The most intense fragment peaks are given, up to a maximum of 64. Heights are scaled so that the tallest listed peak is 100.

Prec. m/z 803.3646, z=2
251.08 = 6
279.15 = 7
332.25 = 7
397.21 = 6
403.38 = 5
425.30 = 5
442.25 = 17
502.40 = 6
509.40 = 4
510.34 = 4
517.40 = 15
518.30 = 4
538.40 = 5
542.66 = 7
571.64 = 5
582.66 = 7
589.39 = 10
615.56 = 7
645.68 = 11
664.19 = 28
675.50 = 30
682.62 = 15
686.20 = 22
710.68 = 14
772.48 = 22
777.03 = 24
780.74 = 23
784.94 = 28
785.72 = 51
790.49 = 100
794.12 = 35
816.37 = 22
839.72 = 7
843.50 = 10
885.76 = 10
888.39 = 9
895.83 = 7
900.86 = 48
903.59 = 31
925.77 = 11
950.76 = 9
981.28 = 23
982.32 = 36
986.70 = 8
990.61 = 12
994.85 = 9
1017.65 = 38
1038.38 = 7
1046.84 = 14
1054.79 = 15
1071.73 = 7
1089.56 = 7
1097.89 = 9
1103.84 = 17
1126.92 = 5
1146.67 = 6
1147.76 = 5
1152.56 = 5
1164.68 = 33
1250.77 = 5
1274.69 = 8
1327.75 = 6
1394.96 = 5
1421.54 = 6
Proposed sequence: DYYFNIDGTNAFR(+10) 0.99
Modified residues: a heavy SILAC label on R13 | Elemental formula: C67[13C]6H98N14[15N]4O23 | Calculated monoisotopic mass: 1604.7135 Da | Precursor mass error: +0.7 ppm | Share of listed intensity explained: 43% | Backbone bonds with an ion: 9 of 12 | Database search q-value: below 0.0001 | Protein's organism: Staphylococcus aureus
Ion assignments:
a2: 251.08
b2: 279.15
y2: 332.25
y3: 403.38
b3: 442.25
y9++: 509.40
y4: 517.40
y4 isotope: 518.30
b4: 589.39
y6: 675.50
y7-H2O: 772.48
y7: 790.49
precursor-H2O++: 794.12
b6: 816.37
y8: 903.59
y9: 1017.65
b9: 1089.56
y10-H2O: 1146.67
y10-H2O isotope: 1147.76
y10: 1164.68
b11: 1274.69
y11: 1327.75

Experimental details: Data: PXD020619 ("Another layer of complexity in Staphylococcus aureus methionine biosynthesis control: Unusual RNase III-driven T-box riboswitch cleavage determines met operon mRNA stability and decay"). Material from Staphylococcus aureus subsp. aureus str. Newman was analysed. Sample details: strain: Newman; material: cells; medium: chemically defined medium without methionine; treatment: methionine addition after methionine deprivation; dose: 10 mM methionine. Enzyme used for proteolysis: trypsin. Low-resolution MS/MS; allow 0.5 m/z on fragment masses.